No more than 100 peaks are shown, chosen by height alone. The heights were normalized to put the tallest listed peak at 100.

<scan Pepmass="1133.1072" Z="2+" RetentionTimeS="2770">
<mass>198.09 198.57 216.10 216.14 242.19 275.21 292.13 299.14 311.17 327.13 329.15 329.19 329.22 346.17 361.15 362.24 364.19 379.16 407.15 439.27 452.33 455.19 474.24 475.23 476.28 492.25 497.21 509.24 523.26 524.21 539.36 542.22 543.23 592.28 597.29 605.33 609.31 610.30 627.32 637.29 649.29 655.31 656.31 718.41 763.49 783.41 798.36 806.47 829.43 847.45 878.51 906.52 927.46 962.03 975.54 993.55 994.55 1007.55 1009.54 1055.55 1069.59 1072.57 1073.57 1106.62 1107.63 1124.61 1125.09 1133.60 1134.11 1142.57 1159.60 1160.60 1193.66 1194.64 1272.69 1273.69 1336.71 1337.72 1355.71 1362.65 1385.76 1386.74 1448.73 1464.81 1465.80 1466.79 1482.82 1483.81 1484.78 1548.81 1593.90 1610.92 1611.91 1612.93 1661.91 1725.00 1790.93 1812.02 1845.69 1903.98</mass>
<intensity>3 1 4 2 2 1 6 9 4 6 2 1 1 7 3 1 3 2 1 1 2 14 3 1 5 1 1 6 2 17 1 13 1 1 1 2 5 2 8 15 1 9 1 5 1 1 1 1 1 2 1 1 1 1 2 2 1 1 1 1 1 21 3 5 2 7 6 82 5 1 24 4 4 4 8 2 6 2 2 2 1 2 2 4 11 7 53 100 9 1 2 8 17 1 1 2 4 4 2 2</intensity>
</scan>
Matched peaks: 275.21 = y2 +KK, 362.24 = y3 +S, 476.28 = y4 +N, 605.33 = y5 +E, 718.41 = y6 +L, 847.45 = y7 +E, 1072.57 = y9 +PQ, 1159.60 = y10 +S, 1272.69 = y11 +L, 1385.76 = y12 +L, 1482.82 = y13 +P, 1610.92 = y14 +K, 327.13 = b2 +YY, 455.19 = b3 +Q, 542.22 = b4 +S, 655.31 = b5 +L, 783.41 = b6 +K, 993.55 = b8 +PL, 1106.62 = b9 +L, 1193.66 = b10 +S, 1903.98 = b16, 829.43 = y7-H2O, 1055.55 = y9-NH3, 1142.57 = y10-NH3, 1464.81 = y13-H2O, 1465.80 = y13-NH3, 1593.90 = y14-NH3, 524.21 = b4-H2O, 637.29 = b5-H2O, 975.54 = b8-H2O, 299.14 = a2, 627.32 = a5, 1124.61 = prec-NH3²⁺, 198.09 = int QS-H2O, 216.10 = int QS, 216.14 = int SK, 242.19 = int LK, 292.13 = int YQ, 311.17 = int QSL-H2O, 329.19 = int QSL, 329.22 = int SLK, 361.15 = int YQS-H2O, 379.16 = int YQS, 492.25 = int YQSL, 597.29 = int PQELE, 543.23 = b4+i, 656.31 = b5+i, 994.55 = b8+i, 1073.57 = y9+i, 1107.63 = b9+i, 1160.60 = y10+i, 1273.69 = y11+i, 1466.79 = y13-NH3+i
Matches:
* YYQSLKPLLSPQELENSKK (prob. 99%)
Molecular formula: C103H165N25O32; Theoretical neutral mass: 2264.2052 Da; Mass error: -2.4 ppm; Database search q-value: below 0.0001; From protein: Carnitine O-acetyltransferase, mitochondrial (SMACR_01845, A0A8S9A5W8); Species: Sordaria macrospora; Order not shown by the fragments: P11-Q12

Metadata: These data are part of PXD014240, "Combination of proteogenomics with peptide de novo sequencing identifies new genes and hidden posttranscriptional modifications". Organism of origin: Sordaria macrospora. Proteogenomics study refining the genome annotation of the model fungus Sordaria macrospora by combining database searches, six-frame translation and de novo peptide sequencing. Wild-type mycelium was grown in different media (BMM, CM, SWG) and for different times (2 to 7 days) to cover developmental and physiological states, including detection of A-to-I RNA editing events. Sample details: strain: R19027 (wild type); genotype: wild type; genome: PRJNA391581; material: mycelium; time: 7 days; medium: BMM liquid medium; method: trypsin digestion, pH 8. Proteins were proteolysed with trypsin.